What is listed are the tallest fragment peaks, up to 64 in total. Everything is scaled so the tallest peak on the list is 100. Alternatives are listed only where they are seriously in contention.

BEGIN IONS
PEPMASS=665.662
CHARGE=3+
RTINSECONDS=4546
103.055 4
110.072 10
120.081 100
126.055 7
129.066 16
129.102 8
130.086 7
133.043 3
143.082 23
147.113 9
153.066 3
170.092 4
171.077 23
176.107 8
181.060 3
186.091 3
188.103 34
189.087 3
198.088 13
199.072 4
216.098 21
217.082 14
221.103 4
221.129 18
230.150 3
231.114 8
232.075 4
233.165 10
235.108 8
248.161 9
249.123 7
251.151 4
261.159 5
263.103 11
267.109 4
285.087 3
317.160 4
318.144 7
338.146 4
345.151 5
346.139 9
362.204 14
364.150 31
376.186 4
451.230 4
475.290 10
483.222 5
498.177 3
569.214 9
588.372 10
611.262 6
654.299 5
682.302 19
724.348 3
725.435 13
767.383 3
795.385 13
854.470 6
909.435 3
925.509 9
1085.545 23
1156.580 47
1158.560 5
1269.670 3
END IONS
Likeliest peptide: NTFTDFIAC[+57.0215]AEHLINTK
Probability: 99%
Lower-ranked matches: none found
Mods: carbamidomethylation on C9 | Explained intensity: 73% | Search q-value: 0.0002 | From protein: Protease 2 (ptrB, S5ZKZ4) | Protein positions: 542-558 | Observed mass: 1993.964 Da | Order not shown by the fragments: N1-T2, F3-F6
Peak identities: y1 = 147.113, y2 = 248.161, y3 = 362.204, y4 = 475.290, y5 = 588.372, y6 = 725.435, y7 = 854.470, y8 = 925.509, y9 = 1085.545, y10 = 1156.580, y11 = 1269.670, b2 = 216.098, y1-18 = 129.102, y1-17 = 130.086, y2-18 = 230.150, b2-18 = 198.088, b2-17 = 199.072, b3-17 = 346.139, a2 = 188.103, int TD-28 = 189.087, int TD = 217.082, int TF-28 = 221.129, int TF-18 = 231.114, int AC[+57.0215] = 232.075, int FI-28 = 233.165, int DF-28 = 235.108, int TF = 249.123, int HL = 251.151, int FI = 261.159, int DF = 263.103, int EH = 267.109, int AEH = 338.146, int FTD = 364.150, int DFI = 376.186, int AEHL = 451.230, int C[+57.0215]AEH = 498.177, imm. H = 110.072, imm. F = 120.081, imm. C(cam) = 133.043

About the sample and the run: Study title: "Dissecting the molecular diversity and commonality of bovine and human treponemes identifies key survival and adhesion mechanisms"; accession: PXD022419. Recorded for this sample: organism: Treponema pedis; material: cell pellet. Proteins were cut into peptides with trypsin. Instrument: Q Exactive.